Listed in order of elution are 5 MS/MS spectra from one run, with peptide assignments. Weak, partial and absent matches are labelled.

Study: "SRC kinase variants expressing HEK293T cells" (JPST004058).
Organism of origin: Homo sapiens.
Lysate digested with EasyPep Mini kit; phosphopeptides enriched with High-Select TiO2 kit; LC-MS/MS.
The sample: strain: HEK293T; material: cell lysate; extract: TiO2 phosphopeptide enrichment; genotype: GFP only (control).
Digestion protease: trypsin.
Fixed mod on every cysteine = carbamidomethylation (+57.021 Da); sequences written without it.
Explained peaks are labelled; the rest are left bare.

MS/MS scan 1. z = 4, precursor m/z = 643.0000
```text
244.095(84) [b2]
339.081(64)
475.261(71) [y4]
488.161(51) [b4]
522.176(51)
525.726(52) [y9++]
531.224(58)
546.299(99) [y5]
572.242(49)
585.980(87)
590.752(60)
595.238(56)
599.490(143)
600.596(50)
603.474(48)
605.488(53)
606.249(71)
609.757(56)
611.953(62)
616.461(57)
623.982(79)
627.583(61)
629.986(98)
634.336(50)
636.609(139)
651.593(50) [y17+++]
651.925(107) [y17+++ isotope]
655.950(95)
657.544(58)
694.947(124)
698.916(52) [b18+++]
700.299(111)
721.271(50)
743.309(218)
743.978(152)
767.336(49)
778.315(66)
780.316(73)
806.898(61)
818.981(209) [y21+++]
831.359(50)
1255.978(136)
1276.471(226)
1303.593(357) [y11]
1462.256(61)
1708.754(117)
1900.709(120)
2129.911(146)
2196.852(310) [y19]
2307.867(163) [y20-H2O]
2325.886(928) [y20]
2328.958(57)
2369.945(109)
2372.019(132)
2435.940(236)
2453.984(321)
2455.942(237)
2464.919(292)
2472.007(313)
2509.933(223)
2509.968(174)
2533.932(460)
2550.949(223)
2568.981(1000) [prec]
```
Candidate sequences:
1. NEEDEGHSNSS[+79.9663]PRHS[+79.9663]EAATAQR (prob. 55%)
2. NEEDEGHS[+79.9663]NSS[+79.9663]PRHSEAATAQR (prob. 10%)
3. NEEDEGHSNS[+79.9663]S[+79.9663]PRHSEAATAQR (prob. 5%)
4. NEEDEGHS[+79.9663]NSSPRHS[+79.9663]EAATAQR (prob. 5%)
Positional isomers that this scan does not fully resolve.

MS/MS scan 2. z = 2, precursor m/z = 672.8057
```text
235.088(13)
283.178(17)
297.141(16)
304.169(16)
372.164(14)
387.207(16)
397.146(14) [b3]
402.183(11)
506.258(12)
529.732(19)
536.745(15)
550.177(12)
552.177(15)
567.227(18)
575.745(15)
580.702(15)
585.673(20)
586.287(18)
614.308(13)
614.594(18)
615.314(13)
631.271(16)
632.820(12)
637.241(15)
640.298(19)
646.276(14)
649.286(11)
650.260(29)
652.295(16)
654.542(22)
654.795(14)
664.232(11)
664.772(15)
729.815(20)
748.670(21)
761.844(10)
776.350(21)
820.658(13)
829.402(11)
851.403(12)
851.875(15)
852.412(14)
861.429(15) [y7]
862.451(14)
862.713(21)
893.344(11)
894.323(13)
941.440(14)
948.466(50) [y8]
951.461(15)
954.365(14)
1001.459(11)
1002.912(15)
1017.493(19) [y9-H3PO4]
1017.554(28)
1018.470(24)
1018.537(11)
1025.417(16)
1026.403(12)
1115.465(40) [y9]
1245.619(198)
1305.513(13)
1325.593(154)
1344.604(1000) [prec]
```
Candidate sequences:
1. TKS[+79.9663]SSEEVLER (prob. 85%)
Molecular formula: C51H90N15O25P

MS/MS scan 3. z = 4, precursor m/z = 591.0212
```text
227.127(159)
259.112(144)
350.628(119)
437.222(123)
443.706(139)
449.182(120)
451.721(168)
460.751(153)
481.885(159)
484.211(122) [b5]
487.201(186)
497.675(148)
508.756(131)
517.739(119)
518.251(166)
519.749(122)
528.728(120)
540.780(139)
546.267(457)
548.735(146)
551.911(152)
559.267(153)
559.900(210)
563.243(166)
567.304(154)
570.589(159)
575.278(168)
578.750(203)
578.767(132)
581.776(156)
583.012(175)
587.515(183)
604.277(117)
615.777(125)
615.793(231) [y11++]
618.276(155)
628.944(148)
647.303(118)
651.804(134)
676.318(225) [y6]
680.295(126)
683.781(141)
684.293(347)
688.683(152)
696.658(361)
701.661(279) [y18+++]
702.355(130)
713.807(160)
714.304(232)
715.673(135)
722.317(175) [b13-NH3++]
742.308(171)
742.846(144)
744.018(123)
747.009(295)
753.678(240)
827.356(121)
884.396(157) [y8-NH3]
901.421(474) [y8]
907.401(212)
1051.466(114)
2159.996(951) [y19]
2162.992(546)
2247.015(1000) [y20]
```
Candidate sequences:
1. NSGPQGPRRT[+79.9663]PTMPQEEAAEK (prob. 60%)
2. NS[+79.9663]GPQGPRRTPTMPQEEAAEK (prob. 20%)
3. NSGPQGPRRTPT[+79.9663]MPQEEAAEK (prob. 5%)
Positional isomers that this scan does not fully resolve.

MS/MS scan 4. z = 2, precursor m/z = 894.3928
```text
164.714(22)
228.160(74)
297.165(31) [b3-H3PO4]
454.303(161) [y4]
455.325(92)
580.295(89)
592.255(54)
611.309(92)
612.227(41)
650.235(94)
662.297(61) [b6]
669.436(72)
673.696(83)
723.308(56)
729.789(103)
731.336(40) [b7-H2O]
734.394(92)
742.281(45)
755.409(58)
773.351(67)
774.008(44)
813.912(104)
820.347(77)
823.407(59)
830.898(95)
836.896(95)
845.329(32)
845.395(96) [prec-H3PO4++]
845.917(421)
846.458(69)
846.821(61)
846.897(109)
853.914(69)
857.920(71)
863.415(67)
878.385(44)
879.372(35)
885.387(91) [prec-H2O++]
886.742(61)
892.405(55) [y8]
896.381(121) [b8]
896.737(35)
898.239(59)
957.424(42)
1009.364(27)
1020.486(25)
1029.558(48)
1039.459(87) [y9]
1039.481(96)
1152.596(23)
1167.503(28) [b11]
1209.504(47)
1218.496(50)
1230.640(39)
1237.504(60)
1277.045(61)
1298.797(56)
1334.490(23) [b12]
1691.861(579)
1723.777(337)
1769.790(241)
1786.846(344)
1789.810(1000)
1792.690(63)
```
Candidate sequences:
1. RAS[+79.9663]PGLSM[+15.9949]PSSS[+79.9663]PPIK (prob. 70%)
2. RAS[+79.9663]PGLSM[+15.9949]PS[+79.9663]SSPPIK (prob. 10%)
3. RAS[+79.9663]PGLSM[+15.9949]PSS[+79.9663]SPPIK (prob. 5%)
Positional isomers that this scan does not fully resolve.

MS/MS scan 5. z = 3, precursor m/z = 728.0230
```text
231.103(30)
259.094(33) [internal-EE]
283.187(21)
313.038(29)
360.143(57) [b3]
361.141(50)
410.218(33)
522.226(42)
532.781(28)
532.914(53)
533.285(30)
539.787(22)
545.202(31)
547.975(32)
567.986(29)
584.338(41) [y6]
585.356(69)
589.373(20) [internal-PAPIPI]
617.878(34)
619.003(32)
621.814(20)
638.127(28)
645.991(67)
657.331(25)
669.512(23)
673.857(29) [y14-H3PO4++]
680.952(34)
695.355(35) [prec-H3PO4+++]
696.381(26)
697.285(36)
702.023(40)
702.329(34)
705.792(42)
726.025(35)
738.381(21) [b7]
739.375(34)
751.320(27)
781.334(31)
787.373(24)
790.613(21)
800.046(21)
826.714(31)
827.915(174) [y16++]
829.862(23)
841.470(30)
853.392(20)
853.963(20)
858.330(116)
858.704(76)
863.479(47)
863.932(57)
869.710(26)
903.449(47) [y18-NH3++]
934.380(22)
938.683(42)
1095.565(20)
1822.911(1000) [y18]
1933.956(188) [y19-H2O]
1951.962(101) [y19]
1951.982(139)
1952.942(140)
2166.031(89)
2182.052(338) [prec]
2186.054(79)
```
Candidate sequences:
1. TEEPAPIPISHSATS[+79.9663]PPGSVK (prob. 65%)
2. TEEPAPIPISHSAT[+79.9663]SPPGSVK (prob. 15%)
3. TEEPAPIPISHS[+79.9663]ATSPPGSVK (prob. 5%)
Positional isomers that this scan does not fully resolve.